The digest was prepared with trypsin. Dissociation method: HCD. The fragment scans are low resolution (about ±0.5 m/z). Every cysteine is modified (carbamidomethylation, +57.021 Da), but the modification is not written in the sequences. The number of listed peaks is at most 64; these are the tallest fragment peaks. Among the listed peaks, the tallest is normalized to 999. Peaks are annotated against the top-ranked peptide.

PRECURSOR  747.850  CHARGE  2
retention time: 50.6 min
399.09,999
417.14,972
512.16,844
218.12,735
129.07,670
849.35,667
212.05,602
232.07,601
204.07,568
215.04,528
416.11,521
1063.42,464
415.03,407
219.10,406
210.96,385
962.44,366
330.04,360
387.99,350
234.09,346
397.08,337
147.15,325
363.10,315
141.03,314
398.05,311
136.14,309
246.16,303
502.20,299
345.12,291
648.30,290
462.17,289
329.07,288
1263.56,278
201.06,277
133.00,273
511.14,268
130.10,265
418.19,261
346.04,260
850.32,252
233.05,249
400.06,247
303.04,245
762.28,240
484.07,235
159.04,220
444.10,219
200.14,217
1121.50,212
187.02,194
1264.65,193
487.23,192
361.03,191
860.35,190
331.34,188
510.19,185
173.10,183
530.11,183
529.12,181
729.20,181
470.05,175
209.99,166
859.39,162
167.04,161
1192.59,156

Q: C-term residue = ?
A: Lysine [K].

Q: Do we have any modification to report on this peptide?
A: None.

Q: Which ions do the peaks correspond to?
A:
ion	m/z
y(1)-H2O	129.07
y(1)	147.15
imm W	159.04
a(2)	204.07
b(2)	232.07
y(2)	234.09
b(3)	303.04
y(3)-H2O	345.12
y(3)	363.10
y(4)-H2O	444.10
y(4)	462.17
y(5)	648.30
y(6)	762.28
y(7)	849.35
y(7) isotope	850.32
y(8)	962.44
y(9)	1063.42
y(10)	1192.59
y(11)	1263.56
y(11) isotope	1264.65

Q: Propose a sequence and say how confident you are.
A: ACAETISNWVESK, probability 0.99

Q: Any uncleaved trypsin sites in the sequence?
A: No, none.

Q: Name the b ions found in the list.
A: b2 and b3.